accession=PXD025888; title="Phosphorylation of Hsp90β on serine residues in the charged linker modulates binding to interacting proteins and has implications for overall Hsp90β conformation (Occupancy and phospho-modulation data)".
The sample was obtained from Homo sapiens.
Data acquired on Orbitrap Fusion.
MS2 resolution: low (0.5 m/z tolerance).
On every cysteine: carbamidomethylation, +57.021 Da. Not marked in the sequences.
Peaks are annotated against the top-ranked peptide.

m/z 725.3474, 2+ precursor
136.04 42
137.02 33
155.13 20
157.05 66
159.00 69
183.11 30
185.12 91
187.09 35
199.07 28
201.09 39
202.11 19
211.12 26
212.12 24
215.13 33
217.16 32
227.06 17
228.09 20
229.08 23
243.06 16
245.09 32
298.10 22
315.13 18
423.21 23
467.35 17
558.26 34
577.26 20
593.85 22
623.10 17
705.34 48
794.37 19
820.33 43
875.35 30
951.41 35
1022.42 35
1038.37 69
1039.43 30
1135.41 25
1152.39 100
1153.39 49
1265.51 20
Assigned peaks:
y4: 577.26
y5: 705.34
y6: 820.33
y7: 951.41
y8: 1038.37
y9: 1152.39
b3: 298.10
y2-NH3: 315.13
y7-H2O(2+): 467.35
y9-NH3: 1135.41
a2: 157.05
y1 or b2: 185.12
y10 or b11: 1265.51
y8 isotope: 1039.43
y9 isotope: 1153.39
Proposed sequence: ALINSMDQNMFR(+10.01)
Posterior probability: 99%
Other contenders: n/a
Mods: a heavy SILAC label on R12 | Theoretical neutral mass: 1448.6780 Da | Share of listed intensity explained: 48% | Bonds covered: 6 of 11 | From protein: Protein kinase C theta type (PRKCQ, Q04759) | Protein positions: 681-692 | Residues the ladder does not order: A1-I3, N9-R12